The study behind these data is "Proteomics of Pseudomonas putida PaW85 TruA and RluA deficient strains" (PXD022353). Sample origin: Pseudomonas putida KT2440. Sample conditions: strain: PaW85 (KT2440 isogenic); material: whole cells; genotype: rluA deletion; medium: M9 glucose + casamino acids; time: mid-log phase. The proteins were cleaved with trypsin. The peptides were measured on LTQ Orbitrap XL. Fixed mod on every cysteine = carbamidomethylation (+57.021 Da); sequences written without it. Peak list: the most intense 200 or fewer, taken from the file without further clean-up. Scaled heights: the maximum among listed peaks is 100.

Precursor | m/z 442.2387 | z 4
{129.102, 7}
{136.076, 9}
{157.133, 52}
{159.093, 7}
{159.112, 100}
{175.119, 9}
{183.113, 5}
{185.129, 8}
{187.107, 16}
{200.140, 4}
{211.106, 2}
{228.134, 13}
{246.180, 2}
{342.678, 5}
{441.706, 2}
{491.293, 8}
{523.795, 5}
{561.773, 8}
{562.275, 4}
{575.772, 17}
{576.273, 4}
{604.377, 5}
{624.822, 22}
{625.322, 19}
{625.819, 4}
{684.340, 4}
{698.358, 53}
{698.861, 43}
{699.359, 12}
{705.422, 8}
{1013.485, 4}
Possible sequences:
- SVAIFSDADRHALHVK (90%)
Mods: none; Elemental formula: C78H124N24O23; Theoretical neutral mass: 1764.9271 Da; Precursor error: -0.8 ppm; Intensity explained: 74%; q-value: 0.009; Protein's organism: Pseudomonas putida; Measured neutral mass: 1764.926 Da; Order not shown by the fragments: S1-V2, A3-I4, S6-D7, A8-H14, V15-K16
Matched peaks:
| m/z | ion |
|---|---|
| 129.102 | y(1)-H2O |
| 157.133 | int AI-CO |
| 159.112 | a(2) |
| 185.129 | int AI |
| 187.107 | b(2) |
| 246.180 | y(2) |
| 523.795 | y(9)²⁺ |
| 624.822 | y(11)²⁺ |
| 625.322 | y(11)²⁺ M+1 |
| 625.819 | y(11)²⁺ M+2 |
| 698.358 | y(12)²⁺ |
| 698.861 | y(12)²⁺ M+1 |
| 699.359 | y(12)²⁺ M+2 |